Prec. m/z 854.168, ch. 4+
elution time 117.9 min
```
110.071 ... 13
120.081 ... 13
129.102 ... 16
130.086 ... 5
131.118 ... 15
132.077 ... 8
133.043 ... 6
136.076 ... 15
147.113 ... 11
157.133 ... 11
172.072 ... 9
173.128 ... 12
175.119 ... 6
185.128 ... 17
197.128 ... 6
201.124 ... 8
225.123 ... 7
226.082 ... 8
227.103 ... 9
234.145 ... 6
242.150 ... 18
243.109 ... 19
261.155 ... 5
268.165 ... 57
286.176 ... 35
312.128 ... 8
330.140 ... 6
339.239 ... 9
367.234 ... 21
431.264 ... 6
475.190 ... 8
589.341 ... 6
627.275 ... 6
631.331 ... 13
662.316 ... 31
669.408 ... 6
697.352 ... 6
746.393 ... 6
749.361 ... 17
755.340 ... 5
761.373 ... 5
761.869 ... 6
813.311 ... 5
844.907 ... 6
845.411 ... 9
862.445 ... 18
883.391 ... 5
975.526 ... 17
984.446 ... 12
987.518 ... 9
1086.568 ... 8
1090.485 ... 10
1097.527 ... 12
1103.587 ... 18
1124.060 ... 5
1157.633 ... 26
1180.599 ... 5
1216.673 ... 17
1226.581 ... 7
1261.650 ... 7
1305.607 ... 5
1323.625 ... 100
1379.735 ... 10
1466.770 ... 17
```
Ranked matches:
#1 LQC[Carbamidomethyl]SLDAHEIC[Carbamidomethyl]LQDIQLDPDRSLFDQGVK [good]
Modifications: carbamidomethylation on C3 and carbamidomethylation on C11; Formula: C145H233N41O50S2; Share of listed intensity explained: 19%; Bond coverage: 6 of 28; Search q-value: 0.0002; From protein: GA-binding protein alpha chain (Gabpa, Q00422); Location: 59-87; Protein's organism: Mus musculus; Measured neutral mass: 3412.643 Da; Order not fixed by the main ion series: L1-Q2, C3-E9, C11-D18, P19-D25, Q26-V28
Identified fragments:
```
110.071 ... 13 <imm(H)>
120.081 ... 13 <imm(F)>
129.102 ... 16 <y(1)-H2O>
130.086 ... 5 <y(1)-NH3>
131.118 ... 15 <unknown>
132.077 ... 8 <unknown>
133.043 ... 6 <imm(C(cam))>
136.076 ... 15 <unknown>
147.113 ... 11 <y(1)>
157.133 ... 11 <unknown>
172.072 ... 9 <unknown>
173.128 ... 12 <unknown>
175.119 ... 6 <unknown>
185.128 ... 17 <unknown>
197.128 ... 6 <unknown>
201.124 ... 8 <unknown>
225.123 ... 7 <b(2)-NH3>
226.082 ... 8 <unknown>
227.103 ... 9 <unknown>
234.145 ... 6 <unknown>
242.150 ... 18 <b(2)>
243.109 ... 19 <unknown>
261.155 ... 5 <unknown>
268.165 ... 57 <unknown>
286.176 ... 35 <y(3)-NH3>
312.128 ... 8 <unknown>
330.140 ... 6 <unknown>
339.239 ... 9 <unknown>
367.234 ... 21 <unknown>
431.264 ... 6 <y(4)>
475.190 ... 8 <unknown>
589.341 ... 6 <unknown>
627.275 ... 6 <unknown>
631.331 ... 13 <y(11)^2>
662.316 ... 31 <unknown>
669.408 ... 6 <unknown>
697.352 ... 6 <unknown>
746.393 ... 6 <unknown>
749.361 ... 17 <unknown>
755.340 ... 5 <unknown>
761.373 ... 5 <unknown>
761.869 ... 6 <unknown>
813.311 ... 5 <unknown>
844.907 ... 6 <unknown>
845.411 ... 9 <unknown>
862.445 ... 18 <unknown>
883.391 ... 5 <unknown>
975.526 ... 17 <unknown>
984.446 ... 12 <unknown>
987.518 ... 9 <unknown>
1086.568 ... 8 <unknown>
1090.485 ... 10 <unknown>
1097.527 ... 12 <unknown>
1103.587 ... 18 <unknown>
1124.060 ... 5 <y(19)^2>
1157.633 ... 26 <unknown>
1180.599 ... 5 <y(20)^2>
1216.673 ... 17 <unknown>
1226.581 ... 7 <unknown>
1261.650 ... 7 <y(11)>
1305.607 ... 5 <unknown>
1323.625 ... 100 <unknown>
1379.735 ... 10 <unknown>
1466.770 ... 17 <unknown>
```
Probably mixed in: NQSYLQLLC[Carbamidomethyl]SLQNK (2+, m/z 854.94): b(2) 243.109, y(2) 261.155, b(3) 330.140, y(6) 749.361, y(7) 862.445, y(8) 975.526, y(9) 1103.587, y(10) 1216.673, y(11) 1379.735, y(12) 1466.770

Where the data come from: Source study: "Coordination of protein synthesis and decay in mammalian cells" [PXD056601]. This one is from Mus musculus. Protease: trypsin. The instrument was Orbitrap Exploris 480, and the fragmentation method was HCD.